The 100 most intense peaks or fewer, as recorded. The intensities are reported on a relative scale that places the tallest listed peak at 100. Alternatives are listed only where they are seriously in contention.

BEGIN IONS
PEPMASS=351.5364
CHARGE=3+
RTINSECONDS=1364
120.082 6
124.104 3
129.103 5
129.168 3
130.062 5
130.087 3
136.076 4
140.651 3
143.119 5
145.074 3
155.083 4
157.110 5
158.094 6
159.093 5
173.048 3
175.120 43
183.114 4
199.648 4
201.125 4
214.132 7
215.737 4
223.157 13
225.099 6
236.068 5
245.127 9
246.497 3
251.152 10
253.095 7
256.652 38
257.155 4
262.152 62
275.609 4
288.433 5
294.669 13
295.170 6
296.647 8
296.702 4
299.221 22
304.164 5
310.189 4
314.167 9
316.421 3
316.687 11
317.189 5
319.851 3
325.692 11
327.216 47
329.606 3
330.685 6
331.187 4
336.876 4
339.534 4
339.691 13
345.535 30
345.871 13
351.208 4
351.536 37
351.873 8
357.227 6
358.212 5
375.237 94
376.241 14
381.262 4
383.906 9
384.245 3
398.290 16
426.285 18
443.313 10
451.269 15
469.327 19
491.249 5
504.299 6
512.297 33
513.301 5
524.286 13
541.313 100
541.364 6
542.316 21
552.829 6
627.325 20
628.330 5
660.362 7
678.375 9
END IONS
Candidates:
1) RGLVDHLSR, probability 99%
Mods: none
Formula: C44H77N17O13
Precursor mass error: -1.2 ppm
Matched intensity: 76%
Cleavages seen: 7 of 8
Protein: Gastrula zinc finger protein xFG20-1-like isoform X2 (LOC113505463, A0A7E5WUL1)
Protein positions: 463-471
Observed mass: 1051.587 Da
Peaks accounted for: 157.11 y1-H2O, 158.09 y1-NH3, 175.12 y1, 183.11 int. LS-H2O, 201.13 int. LS, 214.13 b2, 223.16 int. HL-CO, 225.10 int. DH-CO, 245.13 y2-NH3, 251.15 int. HL, 253.10 int. DH, 256.65 y4++, 257.16 y4++ isotope, 262.15 y2, 299.22 a3, 310.19 b3-NH3, 314.17 y5++, 327.22 b3, 330.69 b6-H2O++, 331.19 b6-H2O++ isotope, 339.69 b6++, 345.54 p-H2O+++, 345.87 p-H2O+++ isotope, 351.54 p+++, 351.87 p+++ isotope, 357.23 y3-H2O, 358.21 y3-NH3, 375.24 y3, 376.24 y3 isotope, 398.29 a4, 426.29 b4, 512.30 y4, 513.30 y4 isotope, 524.29 b5-NH3, 541.31 b5, 542.32 b5 isotope, 627.33 y5, 628.33 y5 isotope, 660.36 b6-H2O, 678.38 b6

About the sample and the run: organism=Trichoplusia ni. Experimental condition: strain: High Five cells; material: purified recombinant human UBR4/KCMF1/CALM1 complex with copurified insect proteins; extract: HisTrap affinity and size-exclusion purification. Cleaved with trypsin. Data were collected with HCD fragmentation on Orbitrap Exploris 480.